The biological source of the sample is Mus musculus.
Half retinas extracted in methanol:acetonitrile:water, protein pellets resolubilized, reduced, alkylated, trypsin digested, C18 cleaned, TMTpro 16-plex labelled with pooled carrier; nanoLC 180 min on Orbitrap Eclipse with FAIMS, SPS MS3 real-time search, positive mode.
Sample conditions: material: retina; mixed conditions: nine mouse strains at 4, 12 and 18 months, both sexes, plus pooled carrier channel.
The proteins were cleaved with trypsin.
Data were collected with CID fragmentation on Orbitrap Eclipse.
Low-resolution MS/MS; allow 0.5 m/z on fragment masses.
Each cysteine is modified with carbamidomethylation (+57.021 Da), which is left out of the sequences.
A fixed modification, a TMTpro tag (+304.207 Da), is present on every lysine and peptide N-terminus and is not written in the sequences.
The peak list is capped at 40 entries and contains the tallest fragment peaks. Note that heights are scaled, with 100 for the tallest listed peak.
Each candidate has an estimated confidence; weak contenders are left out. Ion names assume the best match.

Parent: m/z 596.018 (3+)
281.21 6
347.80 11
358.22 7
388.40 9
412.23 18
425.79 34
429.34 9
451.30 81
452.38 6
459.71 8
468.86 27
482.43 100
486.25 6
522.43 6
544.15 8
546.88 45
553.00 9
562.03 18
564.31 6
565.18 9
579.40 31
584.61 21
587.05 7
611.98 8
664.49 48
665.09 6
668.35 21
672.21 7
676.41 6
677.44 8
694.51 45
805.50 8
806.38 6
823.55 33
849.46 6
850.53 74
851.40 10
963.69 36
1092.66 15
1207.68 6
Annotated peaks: 347.80: y3^2 | 412.23: y4^2 | 425.79: b4^2 | 451.30: y1 | 459.71: y5-18^2 | 468.86: y5^2 | 482.43: b5^2 | 546.88: b6^2 | 553.00: y6-18^2 | 562.03: y6^2 | 579.40: y2 | 664.49: b3 | 668.35: b8^2 or y8^2 | 676.41: y3-18 | 677.44: y3-17 | 694.51: y3 | 805.50: y4-18 | 823.55: y4 | 850.53: b4 | 851.40: b4+i | 963.69: b5 | 1092.66: b6 | 1207.68: b7
Likeliest peptide: FIVWLEDQK
Est. probability: 0.99
Mods: only the fixed ones
Theoretical neutral mass: 1785.0322 Da
Bonds covered: 6 of 8
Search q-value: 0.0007
From protein: RNA transcription, translation and transport factor protein (RTRAF, Q9CQE8)
Position in protein: 28-36
Protein's organism: Mus musculus
Neutral mass: 1785.032 Da